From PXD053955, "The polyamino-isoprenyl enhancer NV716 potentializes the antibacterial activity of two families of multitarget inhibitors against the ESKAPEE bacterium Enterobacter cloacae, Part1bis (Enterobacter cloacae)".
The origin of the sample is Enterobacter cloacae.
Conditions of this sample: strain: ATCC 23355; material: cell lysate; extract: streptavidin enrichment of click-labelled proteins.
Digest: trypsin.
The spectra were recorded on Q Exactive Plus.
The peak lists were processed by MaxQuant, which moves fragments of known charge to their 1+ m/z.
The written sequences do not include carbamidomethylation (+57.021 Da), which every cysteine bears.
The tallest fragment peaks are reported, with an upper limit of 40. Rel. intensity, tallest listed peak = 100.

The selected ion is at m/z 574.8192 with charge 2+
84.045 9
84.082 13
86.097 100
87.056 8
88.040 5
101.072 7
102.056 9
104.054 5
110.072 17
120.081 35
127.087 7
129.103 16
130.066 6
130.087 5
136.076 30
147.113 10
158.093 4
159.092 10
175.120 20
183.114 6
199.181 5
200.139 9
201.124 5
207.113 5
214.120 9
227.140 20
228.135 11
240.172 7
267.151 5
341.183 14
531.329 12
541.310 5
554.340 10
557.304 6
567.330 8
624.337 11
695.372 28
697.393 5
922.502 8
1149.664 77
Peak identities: 147.113 (y1 +K), 624.337 (y5), 695.372 (y6 +A), 922.502 (y8 +NI), 227.140 (b2 +[Formyl]-VV), 341.183 (b3 +N), 129.103 (y1-H2O), 130.087 (y1-NH3), 84.045 (Imm-Q-NH3), 84.082 (Imm-K-NH3), 86.097 (Imm-L/I), 87.056 (Imm-N), 101.072 (Imm-Q), 136.076 (Imm-Y)
Leading candidate: [Formyl]-VVNIASYQVK - probable, 85%
Monoisotopic mass: 1147.6237 Da; Error: +0.1 ppm; Intensity explained: 48%; Organism: Enterobacter cloacae; Measured neutral mass: 1147.624 Da; Order not fixed by the main ion series: V1-V2, S6-V9